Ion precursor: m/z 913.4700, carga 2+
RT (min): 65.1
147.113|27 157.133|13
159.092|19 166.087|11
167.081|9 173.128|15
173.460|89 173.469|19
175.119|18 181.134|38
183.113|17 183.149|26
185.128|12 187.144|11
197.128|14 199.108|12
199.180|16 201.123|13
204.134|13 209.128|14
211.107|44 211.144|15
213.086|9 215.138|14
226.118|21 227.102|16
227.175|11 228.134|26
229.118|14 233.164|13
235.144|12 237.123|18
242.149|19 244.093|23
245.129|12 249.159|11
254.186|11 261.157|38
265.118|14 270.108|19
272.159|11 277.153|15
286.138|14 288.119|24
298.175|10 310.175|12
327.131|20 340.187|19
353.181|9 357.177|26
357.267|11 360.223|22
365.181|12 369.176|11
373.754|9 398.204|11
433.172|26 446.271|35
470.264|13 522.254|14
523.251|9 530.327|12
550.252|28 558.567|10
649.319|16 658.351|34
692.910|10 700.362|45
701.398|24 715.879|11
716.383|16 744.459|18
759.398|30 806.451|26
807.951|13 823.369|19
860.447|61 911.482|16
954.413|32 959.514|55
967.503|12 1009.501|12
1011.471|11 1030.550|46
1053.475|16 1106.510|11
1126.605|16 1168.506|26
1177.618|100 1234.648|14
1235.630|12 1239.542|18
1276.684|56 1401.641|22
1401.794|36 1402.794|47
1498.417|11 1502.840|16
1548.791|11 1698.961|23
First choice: ADTYVVFAVTTPDIGTR
Estimated confidence: 0.99
Modified residues: none | Error: -0.2 ppm | Share of listed intensity explained: 28% | Bonds covered: 10 of 16 | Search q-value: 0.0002
Marked peaks:
mz,ion
175.119,y(1)
446.271,y(4)
658.351,y(6)
759.398,y(7)
860.447,y(8)
959.514,y(9)
1030.550,y(10)
1177.618,y(11)
1276.684,y(12)
288.119,b(3)
550.252,b(5)
649.319,b(6)
270.108,b(3)-18
433.172,b(4)-18
522.254,a(5)
272.159,int. AVT
286.138,int. DIG

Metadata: Protein digestion was performed with trypsin. Tandem mass spectra were obtained on Orbitrap Fusion by means of HCD fragmentation.